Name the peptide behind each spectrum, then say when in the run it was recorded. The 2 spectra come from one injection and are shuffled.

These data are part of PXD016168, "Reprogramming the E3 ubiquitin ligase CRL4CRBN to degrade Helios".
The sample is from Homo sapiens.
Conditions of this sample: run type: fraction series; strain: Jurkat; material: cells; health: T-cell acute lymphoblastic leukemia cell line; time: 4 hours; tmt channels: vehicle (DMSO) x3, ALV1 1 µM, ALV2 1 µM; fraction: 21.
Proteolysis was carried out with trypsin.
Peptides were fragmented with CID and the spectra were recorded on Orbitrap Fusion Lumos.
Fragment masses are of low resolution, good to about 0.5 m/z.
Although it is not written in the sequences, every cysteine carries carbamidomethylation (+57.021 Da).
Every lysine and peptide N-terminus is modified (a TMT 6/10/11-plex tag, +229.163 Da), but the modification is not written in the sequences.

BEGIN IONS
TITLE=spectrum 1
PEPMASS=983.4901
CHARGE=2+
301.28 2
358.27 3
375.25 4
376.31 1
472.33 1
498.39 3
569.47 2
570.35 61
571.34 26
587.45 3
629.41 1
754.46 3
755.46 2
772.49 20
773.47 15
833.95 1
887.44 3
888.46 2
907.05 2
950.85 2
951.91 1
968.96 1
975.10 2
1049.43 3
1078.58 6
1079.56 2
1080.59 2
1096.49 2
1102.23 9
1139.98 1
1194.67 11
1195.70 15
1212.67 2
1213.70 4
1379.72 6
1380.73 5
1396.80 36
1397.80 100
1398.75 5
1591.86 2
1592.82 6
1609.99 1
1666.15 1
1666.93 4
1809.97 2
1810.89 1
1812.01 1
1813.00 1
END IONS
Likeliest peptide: AGPDPSPVEDGQPDISR [0.99]
Assignments: 301.28 b1, 375.25 y3, 376.31 y3 13C, 472.33 y4-H2O, 570.35 b4, 571.34 b4 13C, 587.45 y5, 772.49 y7, 887.44 y8, 888.46 y8 13C, 1194.67 b10, 1195.70 y11-NH3, 1212.67 y11, 1396.80 y13
RT (min): 48.2

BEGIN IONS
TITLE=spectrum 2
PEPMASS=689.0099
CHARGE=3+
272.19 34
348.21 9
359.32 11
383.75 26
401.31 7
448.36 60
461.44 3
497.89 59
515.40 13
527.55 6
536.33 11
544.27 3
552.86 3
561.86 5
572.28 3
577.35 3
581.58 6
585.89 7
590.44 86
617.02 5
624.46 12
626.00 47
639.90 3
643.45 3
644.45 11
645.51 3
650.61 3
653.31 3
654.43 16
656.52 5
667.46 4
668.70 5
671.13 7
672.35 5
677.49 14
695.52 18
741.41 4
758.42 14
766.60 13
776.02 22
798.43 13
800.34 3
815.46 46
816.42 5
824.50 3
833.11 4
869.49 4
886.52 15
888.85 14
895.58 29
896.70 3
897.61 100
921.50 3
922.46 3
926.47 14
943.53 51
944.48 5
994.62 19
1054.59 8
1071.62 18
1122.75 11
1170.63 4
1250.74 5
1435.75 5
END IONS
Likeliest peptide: EPPAAAEVQGAGNENEPR [0.99]
Assignments: 272.19 y2, 348.21 b5 2+, 359.32 b1, 383.75 b6 2+, 401.31 y3, 448.36 b7 2+, 497.89 b8 2+, 515.40 y4, 536.33 y10 2+, 552.86 b9-H2O 2+, 561.86 b9 2+, 581.58 b10-H2O 2+, 585.89 y11 2+, 590.44 b10 2+, 617.02 b11-H2O 2+, 624.46 b4, 626.00 b11 2+, 644.45 y5, 650.61 y12 2+, 654.43 b12 2+, 667.46 a5, 677.49 b5-H2O, 695.52 b5, 741.41 y6-NH3, 758.42 y6, 766.60 b6, 776.02 b14 2+, 798.43 y7-NH3, 815.46 y7, 816.42 y7 13C, 833.11 b15 2+, 869.49 y8-NH3, 886.52 y8, 895.58 b7, 896.70 b7 13C, 897.61 b16 2+, 926.47 y9-NH3, 943.53 y9, 944.48 y9 13C, 994.62 b8, 1054.59 y10-NH3, 1071.62 y10, 1122.75 b9, 1170.63 y11, 1250.74 b11
RT (min): 36.4